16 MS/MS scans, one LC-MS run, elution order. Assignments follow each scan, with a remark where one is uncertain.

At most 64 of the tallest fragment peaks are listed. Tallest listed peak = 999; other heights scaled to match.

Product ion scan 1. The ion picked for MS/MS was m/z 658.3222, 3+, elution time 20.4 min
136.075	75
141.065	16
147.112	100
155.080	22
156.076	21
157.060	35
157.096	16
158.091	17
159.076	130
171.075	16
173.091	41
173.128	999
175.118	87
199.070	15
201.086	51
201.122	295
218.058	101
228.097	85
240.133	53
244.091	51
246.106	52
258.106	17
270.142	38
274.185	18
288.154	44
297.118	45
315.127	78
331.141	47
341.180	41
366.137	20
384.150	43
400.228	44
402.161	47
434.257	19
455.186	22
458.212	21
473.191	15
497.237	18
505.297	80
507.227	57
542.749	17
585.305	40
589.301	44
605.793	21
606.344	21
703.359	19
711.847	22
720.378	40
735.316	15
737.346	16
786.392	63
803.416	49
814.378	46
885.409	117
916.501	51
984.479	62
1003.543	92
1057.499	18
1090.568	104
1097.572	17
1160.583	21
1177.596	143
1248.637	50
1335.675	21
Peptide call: unidentified
Neutral mass: 1971.945 Da

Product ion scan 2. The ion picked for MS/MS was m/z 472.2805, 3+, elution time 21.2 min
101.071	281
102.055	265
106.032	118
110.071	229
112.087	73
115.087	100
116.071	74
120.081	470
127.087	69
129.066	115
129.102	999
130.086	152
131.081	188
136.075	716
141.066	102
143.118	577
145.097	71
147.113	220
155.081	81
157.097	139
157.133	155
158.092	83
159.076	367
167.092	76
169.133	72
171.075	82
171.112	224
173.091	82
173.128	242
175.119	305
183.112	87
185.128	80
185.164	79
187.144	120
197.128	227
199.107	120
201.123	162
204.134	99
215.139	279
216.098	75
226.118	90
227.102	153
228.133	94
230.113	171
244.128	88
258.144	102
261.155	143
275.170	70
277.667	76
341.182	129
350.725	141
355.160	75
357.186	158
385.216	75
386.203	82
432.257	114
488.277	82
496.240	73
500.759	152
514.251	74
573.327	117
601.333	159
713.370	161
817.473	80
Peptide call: AVVGASLED[Carbamidomethyl]IKKK [0.15] or AVVGASLE[Carbamidomethyl]DIKKK [0.15]
Localization is not certain.
Neutral mass: 1413.820 Da
Peak labels (best match):
| m/z | ion |
|---|---|
| 102.055 | imm. E |
| 129.102 | y_1-18 |
| 130.086 | y_1-17 |
| 143.118 | a_2 |
| 147.113 | y_1 |
| 171.112 | b_2 |
| 573.327 | y_10^2 |
| 817.473 | y_6 |

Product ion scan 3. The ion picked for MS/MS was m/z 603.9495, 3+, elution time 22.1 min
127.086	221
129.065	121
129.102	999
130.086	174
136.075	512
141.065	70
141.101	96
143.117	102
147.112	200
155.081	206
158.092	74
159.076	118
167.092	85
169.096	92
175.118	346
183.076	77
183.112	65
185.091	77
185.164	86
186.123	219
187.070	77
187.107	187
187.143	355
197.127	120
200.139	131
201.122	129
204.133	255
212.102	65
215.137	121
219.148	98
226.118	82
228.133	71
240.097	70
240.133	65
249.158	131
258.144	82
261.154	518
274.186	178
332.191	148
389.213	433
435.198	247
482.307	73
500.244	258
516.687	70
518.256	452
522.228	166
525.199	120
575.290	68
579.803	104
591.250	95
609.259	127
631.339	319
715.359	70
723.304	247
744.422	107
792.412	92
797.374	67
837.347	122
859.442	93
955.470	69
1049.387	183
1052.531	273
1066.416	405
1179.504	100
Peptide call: RYDSSNNNDLIE[Carbamidomethyl]GAGK [0.60]
Neutral mass: 1808.827 Da
Peak labels:
| m/z | ion |
|---|---|
| 129.065 | internal GA |
| 129.102 | y_1-18 |
| 130.086 | y_1-17 |
| 136.075 | imm. Y |
| 147.112 | y_1 |
| 186.123 | y_2-18 |
| 187.107 | y_2-17 |
| 204.133 | y_2 |
| 258.144 | y_3-17 |
| 332.191 | y_4 |
| 435.198 | b_3 |
| 500.244 | y_5-18 |
| 518.256 | y_5 |
| 522.228 | b_4 |
| 525.199 | b_9-17^2 |
| 591.250 | b_5-18 |
| 609.259 | b_5 |
| 631.339 | y_6 |
| 723.304 | b_6 |
| 744.422 | y_7 |
| 837.347 | b_7 |
| 859.442 | y_8 |
| 1049.387 | b_9-17 |
| 1066.416 | b_9 |
| 1179.504 | b_10 |

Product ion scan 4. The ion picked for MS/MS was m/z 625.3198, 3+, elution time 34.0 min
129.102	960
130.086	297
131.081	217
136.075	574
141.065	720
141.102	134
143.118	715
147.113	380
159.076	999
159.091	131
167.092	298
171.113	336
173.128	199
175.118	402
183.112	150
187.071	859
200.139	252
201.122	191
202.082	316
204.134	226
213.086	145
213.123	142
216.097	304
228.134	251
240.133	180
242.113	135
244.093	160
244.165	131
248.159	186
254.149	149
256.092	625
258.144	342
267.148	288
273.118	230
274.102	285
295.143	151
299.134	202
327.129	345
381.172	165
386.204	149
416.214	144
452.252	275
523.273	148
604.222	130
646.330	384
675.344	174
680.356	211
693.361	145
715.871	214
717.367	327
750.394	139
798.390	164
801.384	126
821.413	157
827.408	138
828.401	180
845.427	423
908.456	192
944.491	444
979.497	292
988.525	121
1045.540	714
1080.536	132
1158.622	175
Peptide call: GESAVASNLTVQAH[Carbamidomethyl]GFTK [0.75]
Neutral mass: 1872.938 Da
Peak labels:
| m/z | ion |
|---|---|
| 129.102 | y_1-18 |
| 130.086 | y_1-17 |
| 143.118 | internal AV-28 |
| 147.113 | y_1 |
| 159.076 | a_2 |
| 171.113 | internal AV |
| 173.128 | internal TV-28 |
| 183.112 | internal TV-18 |
| 187.071 | b_2 |
| 200.139 | internal NL-28 |
| 201.122 | internal TV |
| 202.082 | internal SN |
| 228.134 | internal NL |
| 240.133 | internal SAV-18 |
| 248.159 | y_2 |
| 256.092 | b_3-18 |
| 258.144 | internal SAV |
| 273.118 | internal ASN |
| 274.102 | b_3 |
| 327.129 | b_4-18 |
| 386.204 | internal ASNL |
| 416.214 | internal SNLT |
| 452.252 | y_4 |
| 523.273 | y_9^2 |
| 646.330 | y_5 |
| 680.356 | y_12^2 |
| 715.871 | y_13^2 |
| 717.367 | y_6 |
| 827.408 | y_7-18 |
| 828.401 | y_7-17 |
| 845.427 | y_7 |
| 944.491 | y_8 |
| 1045.540 | y_9 |
| 1158.622 | y_10 |

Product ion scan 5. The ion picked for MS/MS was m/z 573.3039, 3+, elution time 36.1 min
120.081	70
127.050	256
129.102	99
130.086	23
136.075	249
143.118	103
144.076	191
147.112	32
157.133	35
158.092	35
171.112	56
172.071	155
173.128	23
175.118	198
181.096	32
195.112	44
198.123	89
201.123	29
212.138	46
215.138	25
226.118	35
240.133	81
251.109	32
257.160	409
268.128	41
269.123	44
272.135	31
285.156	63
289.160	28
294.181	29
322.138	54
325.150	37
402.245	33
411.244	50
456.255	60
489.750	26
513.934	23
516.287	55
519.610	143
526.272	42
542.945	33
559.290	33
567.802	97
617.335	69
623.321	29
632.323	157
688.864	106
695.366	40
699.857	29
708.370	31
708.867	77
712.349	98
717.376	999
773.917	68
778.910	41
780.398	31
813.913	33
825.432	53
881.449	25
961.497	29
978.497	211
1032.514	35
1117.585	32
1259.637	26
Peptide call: [Carbamidomethyl]-NLGIERPTYTNLNR [0.85]
Backbone bonds with an ion: 13 of 13
Taxon: Phaeodactylum tricornutum
Neutral mass: 1716.890 Da
Residues the ladder does not order: none
Peak labels:
| m/z | ion |
|---|---|
| 136.075 | imm. Y |
| 143.118 | internal LG-28 |
| 144.076 | a_1 |
| 158.092 | y_1-17 |
| 171.112 | internal LG |
| 172.071 | b_1 |
| 175.118 | y_1 |
| 257.160 | a_2 |
| 268.128 | b_2-17 |
| 272.135 | y_2-17 |
| 285.156 | b_2 |
| 289.160 | y_2 |
| 325.150 | b_3-17 |
| 402.245 | y_3 |
| 456.255 | internal GIER |
| 489.750 | y_8^2 |
| 516.287 | y_4 |
| 559.290 | y_9-17^2 |
| 567.802 | y_9^2 |
| 617.335 | y_5 |
| 623.321 | y_10-18^2 |
| 632.323 | y_10^2 |
| 688.864 | y_11^2 |
| 708.370 | y_12-18^2 |
| 708.867 | y_12-17^2 |
| 717.376 | y_12^2 |
| 773.917 | y_13^2 |
| 780.398 | y_6 |
| 881.449 | y_7 |
| 978.497 | y_8 |

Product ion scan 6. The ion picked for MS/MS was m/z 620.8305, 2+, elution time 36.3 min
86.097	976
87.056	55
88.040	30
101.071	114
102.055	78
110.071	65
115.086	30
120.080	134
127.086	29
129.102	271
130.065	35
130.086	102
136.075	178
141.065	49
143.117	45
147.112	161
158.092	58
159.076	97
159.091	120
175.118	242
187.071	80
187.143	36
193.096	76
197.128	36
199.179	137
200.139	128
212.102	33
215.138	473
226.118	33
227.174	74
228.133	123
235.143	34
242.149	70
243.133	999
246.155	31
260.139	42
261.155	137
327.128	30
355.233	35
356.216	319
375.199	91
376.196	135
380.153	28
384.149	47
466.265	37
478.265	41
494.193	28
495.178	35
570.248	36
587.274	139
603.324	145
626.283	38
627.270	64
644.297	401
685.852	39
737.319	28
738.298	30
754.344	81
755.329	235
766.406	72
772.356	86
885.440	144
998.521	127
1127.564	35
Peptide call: IELLQGPN[Deamidated]NNK [0.75] or IELLQGPNN[Deamidated]NK [0.20]
Localization is not certain.
Neutral mass: 1239.646 Da
Peak labels (best match):
| m/z | ion |
|---|---|
| 86.097 | imm. L/I |
| 87.056 | imm. N |
| 101.071 | imm. Q |
| 102.055 | imm. E |
| 129.102 | y_1-18 |
| 130.086 | y_1-17 |
| 147.112 | y_1 |
| 199.179 | internal LL-28 |
| 215.138 | a_2 |
| 227.174 | internal LL |
| 242.149 | internal LQ |
| 243.133 | b_2 |
| 261.155 | y_2 |
| 327.128 | internal PN[Deamidated]N |
| 355.233 | internal LLQ |
| 356.216 | b_3 |
| 375.199 | y_3 |
| 384.149 | internal GPN[Deamidated]N |
| 570.248 | y_5-17 |
| 587.274 | y_5 |
| 627.270 | y_6-17 |
| 644.297 | y_6 |
| 755.329 | y_7-17 |
| 772.356 | y_7 |
| 885.440 | y_8 |
| 998.521 | y_9 |
| 1127.564 | y_10 |

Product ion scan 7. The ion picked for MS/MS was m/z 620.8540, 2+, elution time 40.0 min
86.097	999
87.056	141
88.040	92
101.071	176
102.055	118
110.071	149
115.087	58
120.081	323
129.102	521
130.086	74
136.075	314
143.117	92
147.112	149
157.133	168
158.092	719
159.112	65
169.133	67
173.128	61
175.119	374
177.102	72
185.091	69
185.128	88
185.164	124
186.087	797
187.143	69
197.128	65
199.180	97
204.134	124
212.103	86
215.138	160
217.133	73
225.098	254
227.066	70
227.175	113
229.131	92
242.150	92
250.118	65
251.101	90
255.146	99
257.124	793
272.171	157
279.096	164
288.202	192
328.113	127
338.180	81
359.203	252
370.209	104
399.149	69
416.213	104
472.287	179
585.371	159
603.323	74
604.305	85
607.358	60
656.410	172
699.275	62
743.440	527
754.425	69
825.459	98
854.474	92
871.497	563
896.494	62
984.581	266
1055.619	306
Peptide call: [Carbamidomethyl]-GAALQSAILSPR [0.70]
Neutral mass: 1239.693 Da
Peak labels:
| m/z | ion |
|---|---|
| 86.097 | imm. L/I |
| 87.056 | a_1 |
| 101.071 | imm. Q |
| 157.133 | internal AL-28 |
| 158.092 | a_2 |
| 175.119 | y_1 |
| 185.091 | internal SP |
| 185.128 | internal AL |
| 186.087 | b_2 |
| 199.180 | internal IL-28 |
| 227.175 | internal IL |
| 229.131 | a_3 |
| 242.150 | internal LQ |
| 255.146 | y_2-17 |
| 257.124 | b_3 |
| 272.171 | y_2 |
| 359.203 | y_3 |
| 370.209 | b_4 |
| 472.287 | y_4 |
| 585.371 | y_5 |
| 656.410 | y_6 |
| 743.440 | y_7 |
| 854.474 | y_8-17 |
| 871.497 | y_8 |
| 984.581 | y_9 |
| 1055.619 | y_10 |

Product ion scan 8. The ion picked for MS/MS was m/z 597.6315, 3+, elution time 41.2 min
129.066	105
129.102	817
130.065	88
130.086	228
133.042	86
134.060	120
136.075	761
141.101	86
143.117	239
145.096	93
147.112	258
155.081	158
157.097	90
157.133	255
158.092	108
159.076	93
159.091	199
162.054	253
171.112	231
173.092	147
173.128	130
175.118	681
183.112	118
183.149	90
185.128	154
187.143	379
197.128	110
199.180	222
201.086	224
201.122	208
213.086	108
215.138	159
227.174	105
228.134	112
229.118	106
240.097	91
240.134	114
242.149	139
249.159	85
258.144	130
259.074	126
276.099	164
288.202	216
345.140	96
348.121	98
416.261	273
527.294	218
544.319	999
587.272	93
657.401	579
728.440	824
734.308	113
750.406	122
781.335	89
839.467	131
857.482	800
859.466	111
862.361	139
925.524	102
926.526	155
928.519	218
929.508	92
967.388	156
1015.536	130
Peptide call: LGSEAEM[Oxidation]QAEAIQQIR isolated at M+1 [0.99]
Backbone bonds with an ion: 11 of 15
Taxon: Phaeodactylum tricornutum
Neutral mass: 1789.873 Da (M+1 peak)
Residues the ladder does not order: L1-G2, E4-M7
Peak labels:
| m/z | ion |
|---|---|
| 143.117 | a_2 |
| 157.133 | internal AI-28 |
| 158.092 | y_1-17 |
| 171.112 | b_2 |
| 173.092 | internal EA-28 |
| 175.118 | y_1 |
| 185.128 | internal AI |
| 201.086 | internal EA |
| 240.134 | b_3-18 |
| 242.149 | internal IQ |
| 258.144 | b_3 |
| 276.099 | internal M[Oxidation]Q |
| 288.202 | y_2 |
| 345.140 | internal GSEA |
| 348.121 | internal AEM[Oxidation] |
| 416.261 | y_3 |
| 527.294 | y_4-17 |
| 544.319 | y_4 |
| 657.401 | y_5 |
| 728.440 | y_6 |
| 734.308 | b_7 |
| 839.467 | y_7-18 |
| 857.482 | y_7 |
| 862.361 | b_8 |
| 928.519 | y_8 |

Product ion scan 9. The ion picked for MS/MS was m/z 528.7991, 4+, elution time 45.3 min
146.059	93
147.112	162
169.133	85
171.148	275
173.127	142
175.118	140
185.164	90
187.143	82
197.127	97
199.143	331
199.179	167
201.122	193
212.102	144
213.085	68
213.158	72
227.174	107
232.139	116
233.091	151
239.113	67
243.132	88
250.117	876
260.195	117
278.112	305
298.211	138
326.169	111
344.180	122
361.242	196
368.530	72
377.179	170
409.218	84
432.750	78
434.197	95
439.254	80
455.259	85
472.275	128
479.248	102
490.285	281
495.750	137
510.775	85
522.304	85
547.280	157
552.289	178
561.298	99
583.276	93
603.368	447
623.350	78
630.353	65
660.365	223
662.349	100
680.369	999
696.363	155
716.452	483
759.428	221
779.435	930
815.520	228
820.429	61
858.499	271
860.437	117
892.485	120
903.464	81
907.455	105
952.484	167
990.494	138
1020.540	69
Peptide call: no reliable match
Neutral mass: 2111.167 Da

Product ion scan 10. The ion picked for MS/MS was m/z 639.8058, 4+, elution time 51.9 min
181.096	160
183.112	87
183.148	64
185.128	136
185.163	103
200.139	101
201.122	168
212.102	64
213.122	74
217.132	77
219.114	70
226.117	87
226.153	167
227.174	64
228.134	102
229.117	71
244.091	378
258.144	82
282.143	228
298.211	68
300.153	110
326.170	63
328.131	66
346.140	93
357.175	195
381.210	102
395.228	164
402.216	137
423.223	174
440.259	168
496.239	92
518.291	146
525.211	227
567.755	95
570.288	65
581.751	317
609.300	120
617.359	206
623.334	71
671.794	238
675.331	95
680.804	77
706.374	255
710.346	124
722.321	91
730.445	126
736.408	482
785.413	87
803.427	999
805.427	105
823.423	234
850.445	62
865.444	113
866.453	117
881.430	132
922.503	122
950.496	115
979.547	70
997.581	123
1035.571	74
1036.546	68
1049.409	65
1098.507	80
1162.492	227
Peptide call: KPHYM[Dioxidation]MGGDLPTM[Oxidation]VFPPIDFSK [0.20] or KPHYMM[Dioxidation]GGDLPTM[Oxidation]VFPPIDFSK [0.20]
Localization is not certain.
Neutral mass: 2555.194 Da
Peak labels (best match):
| m/z | ion |
|---|---|
| 226.153 | b_2 |
| 326.170 | internal DLP |
| 328.131 | internal PTM[Oxidation]-18 |
| 346.140 | internal PTM[Oxidation] |
| 381.210 | y_3 |
| 402.216 | y_7^2 |
| 423.223 | internal PPID |
| 496.239 | y_4 |
| 525.211 | b_9^2 |
| 570.288 | internal PPIDF |
| 581.751 | b_10^2 |
| 671.794 | b_12-18^2 |
| 680.804 | b_12^2 |
| 706.374 | y_6 |
| 785.413 | y_7-18 |
| 803.427 | y_7 |
| 950.496 | y_8 |
| 1049.409 | b_9 |
| 1162.492 | b_10 |

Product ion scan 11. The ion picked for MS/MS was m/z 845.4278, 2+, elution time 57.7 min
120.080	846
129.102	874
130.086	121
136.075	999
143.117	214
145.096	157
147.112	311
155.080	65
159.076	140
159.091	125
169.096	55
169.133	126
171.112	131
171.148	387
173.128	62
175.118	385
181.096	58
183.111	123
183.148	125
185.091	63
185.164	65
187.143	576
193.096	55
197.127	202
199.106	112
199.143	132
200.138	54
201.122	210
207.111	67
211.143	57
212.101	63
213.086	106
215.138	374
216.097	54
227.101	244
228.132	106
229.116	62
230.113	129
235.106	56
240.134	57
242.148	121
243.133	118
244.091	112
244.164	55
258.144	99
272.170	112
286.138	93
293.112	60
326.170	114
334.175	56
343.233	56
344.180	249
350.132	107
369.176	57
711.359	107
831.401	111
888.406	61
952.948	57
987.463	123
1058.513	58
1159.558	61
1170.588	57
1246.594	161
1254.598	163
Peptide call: TIEVSTAFEFTTSQK isolated at M+1 [0.99]
Backbone bonds with an ion: 8 of 14
Taxon: Phaeodactylum tricornutum
Neutral mass: 1688.841 Da (M+1 peak)
Residues the ladder does not order: T1-I2, F8-E9, F10-Q14
Peak labels:
| m/z | ion |
|---|---|
| 120.080 | imm. F |
| 129.102 | y_1-18 |
| 130.086 | y_1-17 |
| 147.112 | y_1 |
| 187.143 | a_2 |
| 197.127 | b_2-18 |
| 215.138 | b_2 |
| 258.144 | y_2-17 |
| 326.170 | b_3-18 |
| 344.180 | b_3 |
| 711.359 | y_6 |
| 987.463 | y_8 |
| 1058.513 | y_9 |
| 1159.558 | y_10 |
| 1246.594 | y_11 |

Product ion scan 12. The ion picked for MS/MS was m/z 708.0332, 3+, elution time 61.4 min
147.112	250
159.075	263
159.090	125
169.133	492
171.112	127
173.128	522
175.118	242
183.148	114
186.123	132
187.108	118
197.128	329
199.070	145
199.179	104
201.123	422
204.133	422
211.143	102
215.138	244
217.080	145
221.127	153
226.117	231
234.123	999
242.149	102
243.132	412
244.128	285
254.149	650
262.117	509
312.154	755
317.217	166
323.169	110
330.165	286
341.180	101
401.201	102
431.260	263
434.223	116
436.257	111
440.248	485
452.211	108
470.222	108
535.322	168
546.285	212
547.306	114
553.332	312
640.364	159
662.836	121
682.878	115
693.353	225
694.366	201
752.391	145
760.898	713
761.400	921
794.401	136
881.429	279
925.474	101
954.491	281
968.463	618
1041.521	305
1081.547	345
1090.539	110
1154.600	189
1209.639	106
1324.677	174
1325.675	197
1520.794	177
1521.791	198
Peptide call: ASLESIPVDKLSSTFDNLGK isolated at M+1 [0.75]
Neutral mass: 2121.078 Da (M+1 peak)
Peak labels:
| m/z | ion |
|---|---|
| 147.112 | y_1 |
| 159.075 | b_2 |
| 186.123 | y_2-18 |
| 187.108 | y_2-17 |
| 204.133 | y_2 |
| 254.149 | b_3-18 |
| 312.154 | internal PVD |
| 317.217 | y_3 |
| 330.165 | internal SLE |
| 401.201 | b_4 |
| 431.260 | y_4 |
| 440.248 | internal PVDK |
| 470.222 | b_5-18 |
| 546.285 | y_5 |
| 553.332 | internal PVDKL |
| 640.364 | internal PVDKLS |
| 662.836 | y_12^2 |
| 693.353 | y_6 |
| 752.391 | y_14-17^2 |
| 760.898 | y_14^2 |
| 761.400 | y_14^2+i |
| 794.401 | y_7 |
| 881.429 | y_8 |
| 925.474 | y_17^2 |
| 968.463 | y_9 |
| 1081.547 | y_10 |
| 1209.639 | y_11 |
| 1324.677 | y_12 |
| 1325.675 | y_12+i |
| 1520.794 | y_14 |
| 1521.791 | y_14+i |

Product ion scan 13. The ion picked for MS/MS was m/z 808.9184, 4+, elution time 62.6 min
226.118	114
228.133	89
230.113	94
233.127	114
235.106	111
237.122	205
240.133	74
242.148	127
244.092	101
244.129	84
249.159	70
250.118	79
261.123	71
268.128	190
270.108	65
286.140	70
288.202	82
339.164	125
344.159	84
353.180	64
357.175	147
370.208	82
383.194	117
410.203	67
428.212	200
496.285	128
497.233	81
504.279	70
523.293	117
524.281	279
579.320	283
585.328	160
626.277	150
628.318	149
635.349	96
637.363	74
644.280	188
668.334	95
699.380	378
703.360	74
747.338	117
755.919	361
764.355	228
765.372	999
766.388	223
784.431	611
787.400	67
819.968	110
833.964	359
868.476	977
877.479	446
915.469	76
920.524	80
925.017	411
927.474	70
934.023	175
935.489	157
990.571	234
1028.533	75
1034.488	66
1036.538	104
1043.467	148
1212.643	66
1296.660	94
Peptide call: LQQIENLQKPASDLEDLPYTGLPSGVSYR isolated at M+1 [0.80] or LQQIEN[Deamidated]LQKPASDLEDLPYTGLPSGVSYR [0.05]
The 1 Da shift has two readings: isotope or deamidation.
Taxon: Phaeodactylum tricornutum
Neutral mass: 3231.644 Da (M+1 peak)
Peak labels (best match):
| m/z | ion |
|---|---|
| 242.148 | b_2 |
| 353.180 | b_3-17 |
| 370.208 | b_3 |
| 383.194 | y_7^2 |
| 524.281 | y_4 |
| 668.334 | y_6 |
| 935.489 | y_9 |
| 1036.538 | y_10 |
| 1296.660 | y_12 |

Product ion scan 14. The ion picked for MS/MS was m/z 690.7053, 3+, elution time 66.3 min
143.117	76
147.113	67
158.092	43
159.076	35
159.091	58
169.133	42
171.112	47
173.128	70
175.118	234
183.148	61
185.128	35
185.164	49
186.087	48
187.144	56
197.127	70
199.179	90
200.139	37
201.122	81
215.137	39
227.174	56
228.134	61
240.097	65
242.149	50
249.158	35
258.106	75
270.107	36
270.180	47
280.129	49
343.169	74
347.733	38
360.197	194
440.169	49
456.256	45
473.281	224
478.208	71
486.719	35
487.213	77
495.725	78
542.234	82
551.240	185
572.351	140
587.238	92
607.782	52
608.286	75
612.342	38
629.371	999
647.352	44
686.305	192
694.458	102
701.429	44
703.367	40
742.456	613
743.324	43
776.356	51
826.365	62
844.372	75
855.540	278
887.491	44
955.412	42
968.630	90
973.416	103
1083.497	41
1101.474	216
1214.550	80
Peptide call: MGHNFVGTEQLLLGVIGQR isolated at M+1 [0.99]
Backbone bonds with an ion: 14 of 18
Taxon: Phaeodactylum tricornutum
Neutral mass: 2069.094 Da (M+1 peak)
Residues the ladder does not order: M1-N4, G17-Q18
Peak labels:
| m/z | ion |
|---|---|
| 143.117 | internal LG-28 |
| 158.092 | y_1-17 |
| 159.076 | internal GT |
| 171.112 | internal LG |
| 175.118 | y_1 |
| 186.087 | internal GQ |
| 199.179 | internal LL-28 |
| 227.174 | internal LL |
| 240.097 | internal EQ-18 |
| 242.149 | internal QL |
| 258.106 | internal EQ |
| 270.180 | internal LGV |
| 343.169 | y_3-17 |
| 360.197 | y_3 |
| 440.169 | b_4 |
| 456.256 | y_4-17 |
| 473.281 | y_4 |
| 478.208 | b_9-18^2 |
| 487.213 | b_9^2 |
| 542.234 | b_10-18^2 |
| 551.240 | b_10^2 |
| 572.351 | y_5 |
| 587.238 | b_5 |
| 607.782 | b_11^2 |
| 608.286 | b_11^2+i |
| 612.342 | y_6-17 |
| 629.371 | y_6 |
| 686.305 | b_6 |
| 742.456 | y_7 |
| 743.324 | b_7 |
| 826.365 | b_8-18 |
| 844.372 | b_8 |
| 855.540 | y_8 |
| 955.412 | b_9-18 |
| 968.630 | y_9 |
| 973.416 | b_9 |
| 1101.474 | b_10 |
| 1214.550 | b_11 |

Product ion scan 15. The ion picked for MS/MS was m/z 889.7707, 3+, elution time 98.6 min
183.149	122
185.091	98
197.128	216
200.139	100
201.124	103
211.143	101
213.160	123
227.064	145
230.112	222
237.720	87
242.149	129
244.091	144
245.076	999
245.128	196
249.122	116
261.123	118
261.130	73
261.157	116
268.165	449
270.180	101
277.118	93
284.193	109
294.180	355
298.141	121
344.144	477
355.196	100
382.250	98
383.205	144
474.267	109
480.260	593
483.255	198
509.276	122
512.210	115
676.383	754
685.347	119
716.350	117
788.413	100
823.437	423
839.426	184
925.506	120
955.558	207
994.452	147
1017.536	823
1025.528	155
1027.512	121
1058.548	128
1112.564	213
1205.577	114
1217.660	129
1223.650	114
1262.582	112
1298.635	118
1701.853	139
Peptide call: EDVWPGVTQLQDWSTTFPVWFK isolated at M+1 [0.90]
Backbone bonds with an ion: 9 of 21
Taxon: Phaeodactylum tricornutum
Neutral mass: 2666.290 Da (M+1 peak)
Residues the ladder does not order: E1-D2, W4-D12, P18-V19, F21-K22
Peak labels:
| m/z | ion |
|---|---|
| 197.128 | internal PV |
| 201.124 | internal VT |
| 227.064 | b_2-18 |
| 230.112 | internal TQ |
| 242.149 | internal QL |
| 244.091 | internal QD |
| 245.076 | b_2 |
| 245.128 | internal FP |
| 249.122 | internal TF |
| 294.180 | y_2 |
| 344.144 | b_3 |
| 355.196 | internal PGVT |
| 383.205 | internal VWP |
| 480.260 | y_3 |
| 483.255 | internal PGVTQ |
| 512.210 | b_4-18 |
| 676.383 | y_5 |
| 823.437 | y_6 |
| 994.452 | b_9-18 |
| 1025.528 | y_8 |
| 1112.564 | y_9 |
| 1298.635 | y_10 |

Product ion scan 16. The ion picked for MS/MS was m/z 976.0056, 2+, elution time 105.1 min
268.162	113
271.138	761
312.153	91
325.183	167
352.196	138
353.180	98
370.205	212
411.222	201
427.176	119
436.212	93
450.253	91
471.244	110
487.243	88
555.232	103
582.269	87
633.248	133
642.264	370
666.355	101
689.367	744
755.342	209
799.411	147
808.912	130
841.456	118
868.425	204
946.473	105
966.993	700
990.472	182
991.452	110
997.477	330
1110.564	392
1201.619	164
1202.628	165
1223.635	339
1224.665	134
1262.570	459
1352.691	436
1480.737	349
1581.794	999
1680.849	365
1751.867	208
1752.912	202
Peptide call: QAAVTQELLEIISGASALD with a sodium ion in place of a proton (+21.982 Da) (unlocalised) [0.90]
Taxon: Phaeodactylum tricornutum
Neutral mass: 1949.997 Da
Peak labels:
| m/z | ion |
|---|---|
| 271.138 | b_3 |
| 352.196 | b_4-18 |
| 353.180 | b_4-17 |
| 370.205 | b_4 |
| 427.176 | y_4 |
| 471.244 | b_5 |
| 555.232 | y_6 |
| 642.264 | y_7 |
| 755.342 | y_8 |
| 868.425 | y_9 |
| 966.993 | prec-18^2 |
| 997.477 | y_10 |
| 1110.564 | y_11 |
| 1223.635 | y_12 |
| 1352.691 | y_13 |
| 1480.737 | y_14 |
| 1581.794 | y_15 |
| 1680.849 | y_16 |
| 1751.867 | y_17 |

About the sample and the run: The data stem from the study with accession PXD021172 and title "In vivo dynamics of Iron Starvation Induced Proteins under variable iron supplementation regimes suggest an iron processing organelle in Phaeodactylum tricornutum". The sample derives from Phaeodactylum tricornutum. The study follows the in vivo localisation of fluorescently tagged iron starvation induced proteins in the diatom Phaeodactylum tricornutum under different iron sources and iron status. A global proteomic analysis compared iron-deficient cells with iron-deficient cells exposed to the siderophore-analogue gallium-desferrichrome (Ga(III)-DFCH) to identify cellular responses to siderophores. The sample: material: cells. Proteolytic enzyme: trypsin. Which instrument? Q Exactive Plus.